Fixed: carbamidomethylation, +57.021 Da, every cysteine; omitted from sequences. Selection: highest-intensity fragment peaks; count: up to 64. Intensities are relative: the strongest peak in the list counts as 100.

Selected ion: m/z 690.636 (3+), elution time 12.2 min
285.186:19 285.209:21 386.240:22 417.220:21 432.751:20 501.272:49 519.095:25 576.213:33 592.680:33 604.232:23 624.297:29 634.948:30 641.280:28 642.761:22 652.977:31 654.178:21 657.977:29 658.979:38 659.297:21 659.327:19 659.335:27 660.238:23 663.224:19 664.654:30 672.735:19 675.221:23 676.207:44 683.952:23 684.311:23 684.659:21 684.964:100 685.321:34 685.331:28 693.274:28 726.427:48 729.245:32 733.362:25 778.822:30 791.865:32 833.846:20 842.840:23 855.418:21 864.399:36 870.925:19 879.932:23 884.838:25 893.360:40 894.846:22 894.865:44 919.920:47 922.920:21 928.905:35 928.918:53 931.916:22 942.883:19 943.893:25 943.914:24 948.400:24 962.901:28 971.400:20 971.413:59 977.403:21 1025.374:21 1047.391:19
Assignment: KGVTECY(ph)ECHPKPTQR, very high
Intensity explained: 26%
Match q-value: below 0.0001
Taxon: Homo sapiens
Residues the ladder does not order: E5-E8, C9-H10, P11-K12, T14-Q15
Fragment assignments:
386.240  b4
501.272  y4
657.977  p-H3PO4+++
672.735  b10++
684.964  p-NH3+++
726.427  y6
833.846  b13++
842.840  y12++
884.838  y13-NH3++
893.360  y13++
942.883  y14++
948.400  b15++
962.901  y15-NH3++
971.400  y15++
1047.391  b8

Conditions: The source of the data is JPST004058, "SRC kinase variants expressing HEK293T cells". In terms of species, the sample is from Homo sapiens. Sample details: strain: HEK293T; material: cell lysate; extract: TiO2 phosphopeptide enrichment. Protease used: trypsin.